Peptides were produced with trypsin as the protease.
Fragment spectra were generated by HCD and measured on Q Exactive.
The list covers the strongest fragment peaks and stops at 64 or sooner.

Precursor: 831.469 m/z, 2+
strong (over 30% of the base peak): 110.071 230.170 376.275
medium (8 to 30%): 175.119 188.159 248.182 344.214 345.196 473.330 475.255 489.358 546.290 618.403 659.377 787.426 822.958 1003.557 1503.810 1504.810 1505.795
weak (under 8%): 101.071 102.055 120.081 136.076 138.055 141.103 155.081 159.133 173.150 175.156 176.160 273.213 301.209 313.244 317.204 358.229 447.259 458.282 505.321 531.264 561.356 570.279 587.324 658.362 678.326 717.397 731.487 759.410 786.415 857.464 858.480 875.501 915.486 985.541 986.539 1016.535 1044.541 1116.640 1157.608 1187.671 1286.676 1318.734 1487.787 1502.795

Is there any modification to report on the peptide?
Yes: a TMT 6/10/11-plex tag on the N-terminus and a TMT 6/10/11-plex tag on K10.

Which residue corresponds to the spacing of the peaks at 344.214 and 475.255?
That is a gap of 131.041, so it matches methionine (M) (residue mass 131.040).

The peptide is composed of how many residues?
10 residues long.

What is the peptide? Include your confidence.
(tmt)-NMAIQQELEK(tmt), probability 99%

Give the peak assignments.
- 376.28: y1
- 505.32: y2
- 618.40: y3
- 875.50: y5
- 1003.56: y6
- 1116.64: y7
- 1187.67: y8
- 1318.73: y9
- 344.21: b1
- 475.26: b2
- 546.29: b3
- 659.38: b4
- 787.43: b5
- 915.49: b6
- 1044.54: b7
- 1157.61: b8
- 1286.68: b9
- 858.48: y5-NH3
- 985.54: y6-H2O
- 986.54: y6-NH3
- 447.26: a2
- 1016.54: a7
- 822.96: precursor-NH3++
- 101.07: imm(Q)
- 102.06: imm(E)
- 230.17: whole tag